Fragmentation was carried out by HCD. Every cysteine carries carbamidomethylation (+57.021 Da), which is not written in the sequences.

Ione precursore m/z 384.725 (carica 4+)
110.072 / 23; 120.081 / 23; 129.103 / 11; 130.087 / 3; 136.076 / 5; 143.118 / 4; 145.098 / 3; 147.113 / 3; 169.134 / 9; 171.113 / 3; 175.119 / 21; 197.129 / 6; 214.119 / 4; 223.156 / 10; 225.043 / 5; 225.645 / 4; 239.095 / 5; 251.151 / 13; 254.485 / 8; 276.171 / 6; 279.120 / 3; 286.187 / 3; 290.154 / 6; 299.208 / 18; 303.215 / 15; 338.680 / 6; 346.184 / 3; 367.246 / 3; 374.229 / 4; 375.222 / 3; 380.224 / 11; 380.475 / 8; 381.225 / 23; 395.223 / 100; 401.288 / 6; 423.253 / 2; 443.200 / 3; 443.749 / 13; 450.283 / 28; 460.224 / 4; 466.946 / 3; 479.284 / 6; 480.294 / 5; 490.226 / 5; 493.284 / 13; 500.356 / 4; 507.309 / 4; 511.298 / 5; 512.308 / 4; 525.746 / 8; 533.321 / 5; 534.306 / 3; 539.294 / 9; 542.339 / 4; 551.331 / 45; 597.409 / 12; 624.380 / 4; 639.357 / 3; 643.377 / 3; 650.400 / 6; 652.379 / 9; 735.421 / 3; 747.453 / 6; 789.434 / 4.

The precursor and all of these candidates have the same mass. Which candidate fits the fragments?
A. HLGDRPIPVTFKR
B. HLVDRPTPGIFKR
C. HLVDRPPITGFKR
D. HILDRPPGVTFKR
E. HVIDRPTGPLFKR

Answer: A, HLGDRPIPVTFKR. Count the b and y ions that match: 18 for A, 7 for B, 8 for C, 12 for D and 5 for E.

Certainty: 99%
Interpreted peaks: [(110.07, "imm. H"), (120.08, "imm. F"), (143.12, "int. LG-CO"), (169.13, "int. PV-CO"), (171.11, "int. LG"), (175.12, "y1"), (197.13, "int. PV"), (223.16, "a2"), (225.65, "y3^2+"), (251.15, "b2"), (276.17, "y4^2+"), (286.19, "y2-NH3"), (290.15, "b5^2+"), (303.22, "y2"), (338.68, "b6^2+"), (367.25, "int. RPI"), (374.23, "y6^2+"), (380.22, "prec-H2O^4+"), (380.48, "prec-H2O^4+ isotope"), (395.22, "b7^2+"), (443.75, "b8^2+"), (450.28, "y3"), (466.95, "y12^3+"), (493.28, "b9^2+"), (533.32, "y4-H2O"), (534.31, "y4-NH3"), (551.33, "y4"), (643.38, "y11^2+"), (650.40, "y5"), (747.45, "y6"), (789.43, "b7")]